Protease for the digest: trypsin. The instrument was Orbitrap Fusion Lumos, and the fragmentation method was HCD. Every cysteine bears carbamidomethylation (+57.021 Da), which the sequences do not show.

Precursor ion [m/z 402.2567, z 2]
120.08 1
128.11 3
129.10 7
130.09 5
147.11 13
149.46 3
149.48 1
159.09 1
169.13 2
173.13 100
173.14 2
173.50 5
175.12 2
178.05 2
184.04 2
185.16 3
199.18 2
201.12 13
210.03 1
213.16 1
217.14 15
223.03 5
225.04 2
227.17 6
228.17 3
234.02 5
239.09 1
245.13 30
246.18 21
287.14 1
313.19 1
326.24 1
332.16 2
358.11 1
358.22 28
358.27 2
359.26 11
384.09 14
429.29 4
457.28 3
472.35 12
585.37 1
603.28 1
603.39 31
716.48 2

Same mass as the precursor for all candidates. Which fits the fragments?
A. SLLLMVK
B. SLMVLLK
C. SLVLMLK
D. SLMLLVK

It is D, SLMLLVK.

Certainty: 0.99
Matched peaks: 147.11 y(1), 246.18 y(2), 359.26 y(3), 472.35 y(4), 603.39 y(5), 716.48 y(6), 201.12 b(2), 332.16 b(3), 129.10 y(1)-H2O, 130.09 y(1)-NH3, 228.17 y(2)-H2O, 173.13 a(2), 185.16 int LV-CO, 199.18 int LL-CO, 213.16 int LV, 217.14 int LM-CO, 227.17 int LL, 245.13 int LM, 326.24 int LLV, 358.22 int LML, 457.28 int MLLV